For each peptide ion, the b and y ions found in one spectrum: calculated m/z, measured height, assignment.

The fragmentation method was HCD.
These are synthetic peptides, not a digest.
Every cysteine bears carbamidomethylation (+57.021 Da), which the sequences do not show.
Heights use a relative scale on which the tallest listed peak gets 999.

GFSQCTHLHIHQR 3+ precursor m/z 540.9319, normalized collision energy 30
175.119 40 y1
205.097 160 b2
220.622 20 y3^2
277.164 20 y4^2
292.129 30 b3
303.178 40 y2
345.693 50 y5^2
402.235 30 y6^2
440.236 150 y3
470.765 80 y7^2
521.289 110 y8^2
534.738 20 b9^2
553.320 110 y4
601.304 350 y9^2
665.333 110 y10^2
690.379 180 y5
708.849 999 y11^2
803.464 80 y6
940.522 30 y7
1201.601 20 y9

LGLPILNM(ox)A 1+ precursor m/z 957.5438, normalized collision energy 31
237.090 250 y2
284.197 140 b3
351.133 340 y3
381.250 410 b4
464.217 310 y4
494.334 569 b5
607.418 160 b6
674.354 999 y6
721.461 50 b7
787.438 100 y7
868.496 50 b8

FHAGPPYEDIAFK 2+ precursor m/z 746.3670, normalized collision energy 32
147.113 240 y1
285.135 999 b2
294.181 150 y2
356.172 320 b3
365.218 70 y3
413.193 100 b4
478.302 100 y4
507.719 30 b9^2
540.274 30 y9^2
593.329 50 y5
672.833 130 y12^2
885.435 20 y7
982.488 70 y8
1014.432 90 b9
1079.541 270 y9
1127.516 50 b10
1136.562 250 y10
1198.553 60 b11
1207.599 390 y11

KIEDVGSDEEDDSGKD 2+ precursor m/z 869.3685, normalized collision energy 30
242.186 189 b2
262.140 302 y2
319.161 283 y3
371.229 245 b3
406.193 547 y4
486.256 471 b4
521.220 358 y5
585.324 471 b5
636.247 207 y6
642.346 94 b6
729.378 113 b7
765.290 170 y7
802.850 94 b15^2
844.405 207 b8
894.332 283 y8
973.447 113 b9
1009.359 151 y9
1096.391 245 y10
1102.490 151 b10
1153.413 999 y11
1217.517 245 b11
1252.481 490 y12
1332.544 321 b12
1367.508 245 y13
1419.576 113 b13
1476.597 189 b14
1496.551 453 y14
1609.635 132 y15

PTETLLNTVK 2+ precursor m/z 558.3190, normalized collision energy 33
147.113 470 y1
199.108 609 b2
246.181 120 y2
328.150 170 b3
347.229 160 y3
429.198 150 b4
461.272 310 y4
509.793 10 y9^2
542.282 110 b5
574.356 390 y5
655.366 110 b6
687.440 250 y6
769.409 50 b7
788.488 579 y7
870.457 60 b8
917.530 879 y8
1018.578 999 y9